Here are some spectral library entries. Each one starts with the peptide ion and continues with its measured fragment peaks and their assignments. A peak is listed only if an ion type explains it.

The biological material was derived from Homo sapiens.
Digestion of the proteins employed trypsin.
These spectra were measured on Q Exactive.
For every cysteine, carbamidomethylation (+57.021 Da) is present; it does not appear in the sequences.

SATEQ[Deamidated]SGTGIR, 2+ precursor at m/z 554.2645
131.081	3	a2
159.076	3	b2
175.119	2	y1
203.103	3	internal TE-CO
213.087	3	internal TE-H2O
231.097	5	internal TE
242.113	3	b3-H2O
260.124	2	b3
342.131	2	internal TEQ[Deamidated]-H2O
345.225	3	y3
360.141	1	internal TEQ[Deamidated]
371.157	2	b4-H2O
446.272	2	y4
466.232	1	y9-H2O 2+
500.200	1	b5-H2O
503.293	17	y5
572.317	2	y6-H2O
590.326	55	y6
701.354	13	y7-H2O
719.368	100	y7
830.400	21	y8-H2O
848.411	69	y8
931.449	2	y9-H2O
949.459	67	y9
Probability: 99%

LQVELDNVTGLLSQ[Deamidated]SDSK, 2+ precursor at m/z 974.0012
201.123	1	internal VT
225.124	2	b2-NH3
229.118	2	internal VE
234.145	3	y2
242.150	20	b2
341.218	7	b3
436.203	8	y4
470.257	3	b4
565.250	10	y5
652.279	51	y6
765.366	41	y7
878.433	11	y8
935.472	64	y9
1018.511	12	y10-H2O
1036.514	100	y10
1135.602	28	y11
1364.650	80	y13
1477.735	19	y14
1705.826	59	y16
Probability: 99%

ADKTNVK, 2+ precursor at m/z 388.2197
129.103	28	y1-H2O
130.086	12	y1-NH3
147.113	15	y1
159.077	8	a2
186.124	3	internal NV-CO
187.072	8	b2
198.088	3	internal TN-H2O
214.119	1	internal NV
216.098	11	internal TN
228.171	1	y2-H2O
244.130	7	internal DK
246.182	12	y2
286.182	4	y5-H2O 2+
286.674	16	y5-NH3 2+
295.188	11	y5 2+
297.156	8	b3-H2O
315.167	16	b3
343.196	5	y3-NH3
343.695	20	y6-H2O 2+
344.186	2	y6-NH3 2+
352.701	32	y6 2+
360.226	14	y3
379.214	15	precursor-H2O 2+
398.202	2	b4-H2O
416.215	4	b4
443.262	36	y4-H2O
461.273	100	y4
512.246	22	b5-H2O
513.228	5	b5-NH3
530.254	20	b5
571.357	27	y5-H2O
572.340	2	y5-NH3
589.368	77	y5
601.333	5	a6
611.315	5	b6-H2O
629.320	6	b6
686.385	21	y6-H2O
704.394	71	y6
Probability: 99%